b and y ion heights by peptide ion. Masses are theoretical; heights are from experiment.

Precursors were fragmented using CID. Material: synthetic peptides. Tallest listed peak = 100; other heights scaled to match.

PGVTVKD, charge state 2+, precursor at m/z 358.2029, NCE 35
618.346(100) <y6+>,454.266(94) <b5+>,462.256(89) <y4+>,254.150(71) <b3+>,155.081(68) <b2+>,
561.324(62) <y5+>,262.140(51) <y2+>,582.361(33) <b6+>,134.045(21) <y1+>,291.684(16) <b6++>,
309.676(5) <y6++>

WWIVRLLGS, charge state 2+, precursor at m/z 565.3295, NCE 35
757.493(100) <y7+>,373.166(49) <b2+>,484.297(38) <b7++>,644.409(35) <y6+>,486.250(27) <b3+>,
545.341(24) <y5+>,967.588(23) <b7+>,512.808(15) <b8++>,854.504(12) <b6+>,741.419(9) <b5+>,
427.755(7) <b6++>,943.572(5) <y8+>,585.318(4) <b4+>,472.290(3) <y8++>,163.071(2) <y2+>,
276.155(2) <y3+>,371.213(2) <b5++>,389.239(2) <y4+>,1024.609(1) <b8+>

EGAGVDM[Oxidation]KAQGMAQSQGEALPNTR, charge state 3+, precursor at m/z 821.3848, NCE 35
487.262(100) <y4+>,988.446(62) <b20++>,857.448(43) <y8+>,1024.978(34) <y19++>,803.353(30) <b16++>,
600.346(26) <y5+>,671.383(26) <y6+>,800.426(22) <y7+>,931.904(21) <b19++>,1072.538(21) <y10+>,
794.381(15) <y15++>,967.465(14) <y18++>,730.352(12) <y14++>,896.385(12) <b18++>,985.506(11) <y9+>,
695.808(10) <b14++>,1103.023(10) <y21++>,739.324(7) <b15++>,804.356(7) <b8+>,1074.512(7) <y20++>,
529.225(4) <b6+>,631.779(4) <b13++>,414.198(3) <b5+>,636.321(3) <y12++>,1191.513(3) <b12+>,
1200.597(3) <y11+>,1262.550(3) <b13+>,1390.609(3) <b14+>,536.773(2) <y10++>,831.864(2) <b17++>,
1036.972(2) <b21++>,1093.994(2) <b22++>,1144.518(2) <b23++>,1271.634(2) <y12+>,276.167(1) <y2+>,
390.210(1) <y3+>,493.257(1) <y9++>,596.260(1) <b12++>,701.841(1) <y13++>,893.947(1) <y17++>,
1138.542(1) <y22++>,1459.696(1) <y14+>

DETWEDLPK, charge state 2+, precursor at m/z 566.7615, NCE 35
888.446(100) <y7+>,889.357(81) <b7+>,787.398(61) <y6+>,245.077(39) <b2+>,601.319(39) <y5+>,
244.166(32) <y2+>,444.727(29) <y7++>,346.124(23) <b3+>,472.277(16) <y4+>,357.250(10) <y3+>,
776.273(10) <b6+>,532.204(6) <b4+>,661.246(6) <b5+>